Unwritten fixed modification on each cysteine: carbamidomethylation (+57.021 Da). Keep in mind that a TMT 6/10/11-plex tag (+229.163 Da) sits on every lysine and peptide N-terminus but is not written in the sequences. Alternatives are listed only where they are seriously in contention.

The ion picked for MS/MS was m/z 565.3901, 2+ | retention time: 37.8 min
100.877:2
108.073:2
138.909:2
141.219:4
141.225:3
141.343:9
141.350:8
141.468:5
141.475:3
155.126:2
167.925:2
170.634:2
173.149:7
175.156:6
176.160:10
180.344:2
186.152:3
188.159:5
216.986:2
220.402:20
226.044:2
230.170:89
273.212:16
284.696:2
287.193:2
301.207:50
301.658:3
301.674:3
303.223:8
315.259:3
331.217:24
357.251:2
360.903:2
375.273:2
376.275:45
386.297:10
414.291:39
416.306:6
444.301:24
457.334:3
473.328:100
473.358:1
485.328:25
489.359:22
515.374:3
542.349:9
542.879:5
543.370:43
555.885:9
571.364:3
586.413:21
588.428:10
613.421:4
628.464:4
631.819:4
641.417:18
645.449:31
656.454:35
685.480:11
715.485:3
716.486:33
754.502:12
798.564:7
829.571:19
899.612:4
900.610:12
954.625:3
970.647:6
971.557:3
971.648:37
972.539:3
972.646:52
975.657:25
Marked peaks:
376.275: y1
489.359: y2
588.428: y3
645.449: y4
716.486: y5
829.571: y6
301.207: b1
414.291: b2
485.328: b3
542.349: b4
641.417: b5
754.502: b6
273.212: a1
386.297: a2
457.334: a3
613.421: a5
230.170: intact tag
ID: ALAGVLK (prob. 99%)
Modifications: only the fixed ones | Chemical formula: C47[13C]8H98N10[15N]2O12 | Precursor mass error: +1.8 ppm | Bonds covered: 6 of 6 | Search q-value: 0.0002

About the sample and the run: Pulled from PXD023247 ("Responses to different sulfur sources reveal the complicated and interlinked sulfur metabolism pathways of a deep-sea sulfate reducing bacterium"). Organism(s): Oceanidesulfovibrio marinus. Sample conditions: run type: fraction series; strain: CS1; material: cells. Proteins were subjected to digestion with trypsin. Spectra from Q Exactive Plus, fragmentation method HCD.